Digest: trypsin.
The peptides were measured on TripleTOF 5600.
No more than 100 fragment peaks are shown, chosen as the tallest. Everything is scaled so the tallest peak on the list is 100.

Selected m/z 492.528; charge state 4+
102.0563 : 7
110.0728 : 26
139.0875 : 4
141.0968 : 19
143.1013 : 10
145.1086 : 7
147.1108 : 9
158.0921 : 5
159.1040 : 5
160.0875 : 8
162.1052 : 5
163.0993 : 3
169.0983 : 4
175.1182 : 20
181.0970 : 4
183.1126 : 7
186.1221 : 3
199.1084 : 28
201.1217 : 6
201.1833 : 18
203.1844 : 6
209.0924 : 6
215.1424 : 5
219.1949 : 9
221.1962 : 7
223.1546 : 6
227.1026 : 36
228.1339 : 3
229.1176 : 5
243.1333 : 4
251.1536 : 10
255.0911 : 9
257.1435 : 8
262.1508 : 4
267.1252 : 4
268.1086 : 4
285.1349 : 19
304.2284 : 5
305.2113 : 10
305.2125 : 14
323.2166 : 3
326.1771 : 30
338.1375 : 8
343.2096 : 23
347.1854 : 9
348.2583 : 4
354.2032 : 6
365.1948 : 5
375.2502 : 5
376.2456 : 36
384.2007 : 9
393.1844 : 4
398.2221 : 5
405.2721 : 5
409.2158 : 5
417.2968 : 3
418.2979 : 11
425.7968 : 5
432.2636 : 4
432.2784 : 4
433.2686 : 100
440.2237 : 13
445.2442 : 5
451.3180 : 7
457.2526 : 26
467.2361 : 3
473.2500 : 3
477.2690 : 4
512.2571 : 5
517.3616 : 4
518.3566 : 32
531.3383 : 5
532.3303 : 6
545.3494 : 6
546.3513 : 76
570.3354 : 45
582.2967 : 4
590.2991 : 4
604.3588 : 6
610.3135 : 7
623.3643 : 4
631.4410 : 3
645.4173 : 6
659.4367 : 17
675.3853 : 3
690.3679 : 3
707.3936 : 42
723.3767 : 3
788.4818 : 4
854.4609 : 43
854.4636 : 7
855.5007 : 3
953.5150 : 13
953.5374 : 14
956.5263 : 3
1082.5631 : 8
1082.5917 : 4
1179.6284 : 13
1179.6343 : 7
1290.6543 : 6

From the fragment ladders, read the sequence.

Precursor record: m/z 492.528 | charge 4+ | neutral mass 1966.083 Da.

y ladder, starting at 19.018 for water plus a proton, read from the C-terminus:
y1 175.1182: +156.1004 = R
y3 343.2096: +168.0914 = possibly A + P (order not shown)
y4 457.2526: +114.0430 = N
y5 570.3354: +113.0828 = L/I
y6 707.3936: +137.0582 = H
y7 854.4636: +147.0700 = F
y8 953.5374: +99.0738 = V
y9 1082.5631: +129.0257 = E
y10 1179.6284: +97.0653 = P
Remainder from the last y ion to MH+: 787.46 = an unassigned stretch

Take a proton (1.007) as the start and read the b series from the N-terminus:
b1 376.2456: +375.2383 = A with the terminal +304.21
b2 433.2686: +57.0230 = G
b3 546.3513: +113.0827 = L/I
b4 659.4367: +113.0854 = L/I
b5 788.4818: +129.0451 = E

That gives [iTRAQ8plex]-AGLLEPEVFHLN[gap 168.0914]R; these steps do not settle the rest. Read L as L or I.

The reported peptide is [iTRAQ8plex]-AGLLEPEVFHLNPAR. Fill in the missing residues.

Gap 168.0914 -> PA (168.090)
Whole peptide: calculated 1966.094 Da, measured 1966.083.

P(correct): 99%
What each peak is: 175.1182: y1 | 343.2096: y3 | 457.2526: y4 | 570.3354: y5 | 707.3936: y6 | 354.2032: y6(2+) | 854.4636: y7 | 953.5374: y8 | 477.2690: y8(2+) | 1082.5631: y9 | 1179.6284: y10 | 376.2456: b1 | 433.2686: b2 | 546.3513: b3 | 659.4367: b4 | 788.4818: b5 | 158.0921: y1-NH3 | 326.1771: y3-NH3 | 440.2237: y4-NH3 | 690.3679: y6-NH3 | 1290.6543: y11-H2O | 348.2583: a1 | 405.2721: a2 | 518.3566: a3 | 631.4410: a4 | 169.0983: internal PA | 199.1084: internal EP-CO | 201.1217: internal EV-CO | 209.0924: internal EP-H2O | 227.1026: internal EP | 228.1339: internal LN | 229.1176: internal EV | 243.1333: internal LE | 285.1349: internal FH | 365.1948: internal HLN | 384.2007: internal VFH | 723.3767: internal PEVFHL | 102.0563: immonium E | 110.0728: immonium H | 305.2125: whole tag